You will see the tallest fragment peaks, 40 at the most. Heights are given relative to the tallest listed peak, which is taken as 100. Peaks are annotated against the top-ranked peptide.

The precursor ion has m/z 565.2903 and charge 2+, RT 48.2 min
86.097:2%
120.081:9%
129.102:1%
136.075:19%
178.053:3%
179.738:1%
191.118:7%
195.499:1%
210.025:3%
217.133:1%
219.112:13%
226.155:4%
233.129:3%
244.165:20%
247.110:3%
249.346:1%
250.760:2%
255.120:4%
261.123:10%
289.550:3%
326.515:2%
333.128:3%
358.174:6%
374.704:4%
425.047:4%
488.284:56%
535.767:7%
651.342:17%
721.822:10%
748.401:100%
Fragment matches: {"y2": 244.165, "y4": 488.284, "y5": 651.342, "y6": 748.401, "y6^2+": 374.704, "b2": 219.112, "y1-H2O": 129.102, "y2-H2O": 226.155, "a2": 191.118, "int YP-CO": 233.129, "int YP": 261.123, "int PYP": 358.174, "immonium F": 120.081, "immonium Y": 136.075}
Top candidate: FAYPYPFPK
Probability: 0.99
Next best: n/a
Modified residues: none | Calculated mass: 1128.5644 Da | Precursor mass error: +1.4 ppm | Share of listed intensity explained: 84% | Cleavages seen: 5 of 8 | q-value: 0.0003 | Protein: Aminopeptidase N (pepN, A0AAI9EKE0) | Protein's organism: Clavibacter nebraskensis | Precursor neutral mass: 1128.566 Da | Residues the ladder does not order: F1-A2, P6-F7, P8-K9

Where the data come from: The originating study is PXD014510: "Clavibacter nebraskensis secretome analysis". The origin of the sample is Clavibacter nebraskensis NCPPB 2581. Secretomes of a highly aggressive and a weakly aggressive Clavibacter nebraskensis strain were compared after growth in host (corn) and non-host (tomato) xylem sap. The design crosses two strains with two xylem sap media, with biological replicates, analysed by bottom-up proteomics. The sample: material: bacterial secretome; strain: DOAB232 (weakly aggressive); medium: tomato xylem sap (non-host). Proteins were subjected to digestion with trypsin. Spectrometer: Q Exactive.